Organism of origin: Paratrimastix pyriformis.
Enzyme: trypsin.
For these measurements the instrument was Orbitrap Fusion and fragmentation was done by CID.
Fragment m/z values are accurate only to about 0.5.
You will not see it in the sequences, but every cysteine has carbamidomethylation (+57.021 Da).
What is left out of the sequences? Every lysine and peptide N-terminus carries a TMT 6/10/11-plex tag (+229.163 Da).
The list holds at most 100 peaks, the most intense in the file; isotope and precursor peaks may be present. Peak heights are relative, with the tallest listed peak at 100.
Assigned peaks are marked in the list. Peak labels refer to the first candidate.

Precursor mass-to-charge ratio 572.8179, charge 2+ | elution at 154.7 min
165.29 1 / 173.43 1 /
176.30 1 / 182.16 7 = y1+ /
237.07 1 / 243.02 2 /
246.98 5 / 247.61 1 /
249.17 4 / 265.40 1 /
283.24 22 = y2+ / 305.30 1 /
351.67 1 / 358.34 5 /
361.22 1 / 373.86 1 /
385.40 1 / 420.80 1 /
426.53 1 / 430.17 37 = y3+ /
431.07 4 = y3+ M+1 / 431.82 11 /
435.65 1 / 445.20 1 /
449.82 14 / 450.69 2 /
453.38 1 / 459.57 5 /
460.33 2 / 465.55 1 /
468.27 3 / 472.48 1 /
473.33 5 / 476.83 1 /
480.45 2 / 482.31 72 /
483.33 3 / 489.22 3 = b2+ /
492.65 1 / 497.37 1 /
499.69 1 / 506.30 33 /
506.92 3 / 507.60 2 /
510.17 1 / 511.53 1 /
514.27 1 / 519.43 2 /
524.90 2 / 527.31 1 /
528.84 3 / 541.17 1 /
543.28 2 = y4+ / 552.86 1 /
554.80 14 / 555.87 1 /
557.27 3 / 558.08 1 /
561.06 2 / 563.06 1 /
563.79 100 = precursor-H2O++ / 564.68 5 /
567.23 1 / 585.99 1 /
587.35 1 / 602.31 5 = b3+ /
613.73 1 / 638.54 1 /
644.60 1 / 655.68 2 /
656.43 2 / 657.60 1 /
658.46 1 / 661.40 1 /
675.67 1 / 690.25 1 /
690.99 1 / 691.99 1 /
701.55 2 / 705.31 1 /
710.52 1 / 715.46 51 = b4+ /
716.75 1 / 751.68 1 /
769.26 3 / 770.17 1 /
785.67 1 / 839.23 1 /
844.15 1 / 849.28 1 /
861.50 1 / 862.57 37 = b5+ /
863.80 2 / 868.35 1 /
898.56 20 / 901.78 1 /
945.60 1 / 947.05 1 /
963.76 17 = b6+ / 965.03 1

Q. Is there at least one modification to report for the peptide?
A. No, none to report.

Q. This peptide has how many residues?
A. Number of residues: 7.

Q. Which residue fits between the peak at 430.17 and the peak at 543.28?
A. Here the gap is 113.11, a match for leucine or isoleucine (L/I) with its residue mass of 113.08.

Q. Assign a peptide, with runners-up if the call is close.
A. MQLIFTY
Match confidence: confident
Competing matches: none found

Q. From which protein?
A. dihydropyrimidinase (PAPYR_8362, A0ABQ8UDF3), residues 479 to 485.

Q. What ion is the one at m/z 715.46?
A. m/z 715.46 = b4+; the first 4 residues (MQLI), charge 1+.